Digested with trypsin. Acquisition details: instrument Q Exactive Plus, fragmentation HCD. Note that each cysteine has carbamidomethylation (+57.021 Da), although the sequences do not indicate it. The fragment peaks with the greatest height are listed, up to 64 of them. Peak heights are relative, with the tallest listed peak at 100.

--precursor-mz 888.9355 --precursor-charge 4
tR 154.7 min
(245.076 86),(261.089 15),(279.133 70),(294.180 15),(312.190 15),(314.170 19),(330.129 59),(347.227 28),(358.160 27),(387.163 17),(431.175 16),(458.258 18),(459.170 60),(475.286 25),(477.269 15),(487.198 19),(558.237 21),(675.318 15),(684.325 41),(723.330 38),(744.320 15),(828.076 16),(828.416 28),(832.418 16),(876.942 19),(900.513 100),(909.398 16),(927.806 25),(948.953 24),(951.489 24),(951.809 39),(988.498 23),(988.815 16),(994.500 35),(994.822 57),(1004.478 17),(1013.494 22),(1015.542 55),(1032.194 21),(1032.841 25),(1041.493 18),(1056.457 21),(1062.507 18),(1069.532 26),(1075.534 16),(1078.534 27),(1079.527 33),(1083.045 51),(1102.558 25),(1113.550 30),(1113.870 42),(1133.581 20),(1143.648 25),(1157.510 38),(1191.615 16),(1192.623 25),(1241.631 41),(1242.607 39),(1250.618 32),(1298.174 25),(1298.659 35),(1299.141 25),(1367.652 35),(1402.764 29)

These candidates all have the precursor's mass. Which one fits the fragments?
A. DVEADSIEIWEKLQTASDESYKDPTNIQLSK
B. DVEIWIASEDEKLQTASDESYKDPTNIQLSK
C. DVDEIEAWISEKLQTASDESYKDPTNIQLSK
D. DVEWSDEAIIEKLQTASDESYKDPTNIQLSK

Pick C, DVDEIEAWISEKLQTASDESYKDPTNIQLSK. Tally of matched b and y ions: 9 for A, 10 for B, 18 for C and 9 for D.

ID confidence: 99%
Ion assignments:
314.170: int. IEA
330.129: b3
347.227: y3
358.160: int. DEI
431.175: a4
458.258: y4-NH3
459.170: b4
475.286: y4
828.076: y22+++
828.416: y22+++ iso1
900.513: y8
927.806: y24+++
948.953: y17++
951.489: y25+++
994.500: y26+++
1004.478: y18-NH3++
1015.542: y9
1032.194: y27+++
1069.532: y19++
1113.550: y29+++
1133.581: y20++
1143.648: y10
1241.631: y22++
1298.174: y23++